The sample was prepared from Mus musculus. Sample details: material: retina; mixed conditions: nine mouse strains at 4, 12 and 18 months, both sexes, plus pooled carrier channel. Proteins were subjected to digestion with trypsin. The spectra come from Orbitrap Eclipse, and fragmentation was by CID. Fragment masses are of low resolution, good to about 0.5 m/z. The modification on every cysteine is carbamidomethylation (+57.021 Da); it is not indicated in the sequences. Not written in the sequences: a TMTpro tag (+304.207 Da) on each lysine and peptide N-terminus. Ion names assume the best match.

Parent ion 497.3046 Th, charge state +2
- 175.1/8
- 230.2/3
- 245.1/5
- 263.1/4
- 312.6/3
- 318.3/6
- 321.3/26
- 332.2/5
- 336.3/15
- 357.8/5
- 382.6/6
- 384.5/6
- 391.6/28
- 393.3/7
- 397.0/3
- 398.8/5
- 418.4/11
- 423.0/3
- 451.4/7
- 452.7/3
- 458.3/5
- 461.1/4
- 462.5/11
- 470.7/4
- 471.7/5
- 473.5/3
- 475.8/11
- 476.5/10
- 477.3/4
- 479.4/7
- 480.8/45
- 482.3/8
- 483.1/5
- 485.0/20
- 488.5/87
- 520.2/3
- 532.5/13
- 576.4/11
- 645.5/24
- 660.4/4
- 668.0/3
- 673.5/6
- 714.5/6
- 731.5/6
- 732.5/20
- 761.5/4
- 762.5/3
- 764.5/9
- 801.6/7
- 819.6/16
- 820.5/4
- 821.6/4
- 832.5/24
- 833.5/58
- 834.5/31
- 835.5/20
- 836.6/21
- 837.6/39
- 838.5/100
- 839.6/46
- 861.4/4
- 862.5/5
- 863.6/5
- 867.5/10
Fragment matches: y2-NH3 245.1, b1 418.4, y4 462.5, prec-H2O++ 488.5, b3 532.5, y6 576.4, b4 645.5, b5-H2O 714.5, b5 732.5, b6-H2O 801.6, b6 819.6, b6 iso1 820.5
Proposed peptide: IGGISSR, probability 50%; alternatively LGGLSSR, probability 50%
The sequence fits with Ile and with Leu.
Neutral mass: 992.595 Da